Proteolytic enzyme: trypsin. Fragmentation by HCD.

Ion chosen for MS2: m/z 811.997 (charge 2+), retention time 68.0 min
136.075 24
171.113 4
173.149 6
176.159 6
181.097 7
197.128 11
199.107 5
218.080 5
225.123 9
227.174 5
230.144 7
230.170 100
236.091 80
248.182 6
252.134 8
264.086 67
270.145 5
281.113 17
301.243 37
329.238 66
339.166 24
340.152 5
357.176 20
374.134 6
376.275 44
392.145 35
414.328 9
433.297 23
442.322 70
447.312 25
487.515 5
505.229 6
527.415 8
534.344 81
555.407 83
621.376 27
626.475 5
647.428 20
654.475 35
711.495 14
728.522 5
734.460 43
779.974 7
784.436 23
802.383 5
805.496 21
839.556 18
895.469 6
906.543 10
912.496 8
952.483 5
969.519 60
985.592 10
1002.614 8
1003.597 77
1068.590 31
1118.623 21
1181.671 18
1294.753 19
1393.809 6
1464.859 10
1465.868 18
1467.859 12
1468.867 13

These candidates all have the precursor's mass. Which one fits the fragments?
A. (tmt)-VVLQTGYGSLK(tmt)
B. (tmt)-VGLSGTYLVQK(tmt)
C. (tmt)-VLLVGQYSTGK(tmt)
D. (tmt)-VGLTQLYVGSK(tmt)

C

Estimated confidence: 0.99
Assignments: 136.075 (Y immonium) | 227.174 (internal LL) | 230.170 (intact tag) | 301.243 (a1) | 329.238 (b1) | 376.275 (y1) | 414.328 (a2) | 433.297 (y2) | 442.322 (b2) | 527.415 (a3) | 534.344 (y3) | 555.407 (b3) | 621.376 (y4) | 626.475 (a4) | 654.475 (b4) | 711.495 (b5) | 784.436 (y5) | 839.556 (b6) | 895.469 (y6-NH3) | 912.496 (y6) | 952.483 (y7-NH3) | 969.519 (y7) | 985.592 (b7-NH3) | 1002.614 (b7) | 1068.590 (y8) | 1181.671 (y9) | 1294.753 (y10)